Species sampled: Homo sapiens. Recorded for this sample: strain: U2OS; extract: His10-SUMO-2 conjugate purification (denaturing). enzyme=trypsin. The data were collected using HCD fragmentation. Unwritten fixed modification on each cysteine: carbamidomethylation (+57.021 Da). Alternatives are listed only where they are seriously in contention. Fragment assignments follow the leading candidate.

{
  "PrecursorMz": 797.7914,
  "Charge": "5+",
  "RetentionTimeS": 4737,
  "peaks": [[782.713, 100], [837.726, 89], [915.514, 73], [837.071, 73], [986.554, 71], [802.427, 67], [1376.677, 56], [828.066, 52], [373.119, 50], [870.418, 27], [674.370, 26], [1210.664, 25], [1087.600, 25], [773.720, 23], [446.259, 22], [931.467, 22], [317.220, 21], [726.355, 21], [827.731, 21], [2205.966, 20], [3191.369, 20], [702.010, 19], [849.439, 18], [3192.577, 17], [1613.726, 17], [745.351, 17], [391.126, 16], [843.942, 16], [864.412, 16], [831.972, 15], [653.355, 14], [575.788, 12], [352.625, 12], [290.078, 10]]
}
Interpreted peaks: 782.713 (b21(3+)), 915.514 (y8), 837.071 (b22(3+)), 986.554 (y9), 802.427 (y7), 1376.677 (y12), 373.119 (internal-CET-H2O), 674.370 (y6), 1087.600 (y10), 446.259 (y4), 317.220 (y3), 702.010 (b18(3+)), 849.439 (b15(2+)), 391.126 (internal-CET), 290.078 (internal-CE)
Candidates:
#1 DNIRLRSSPSFSSLHYQDAGNYVCETALQEVEGLK at M+1 | 0.80
Observed mass: 3983.921 Da (M+1 peak)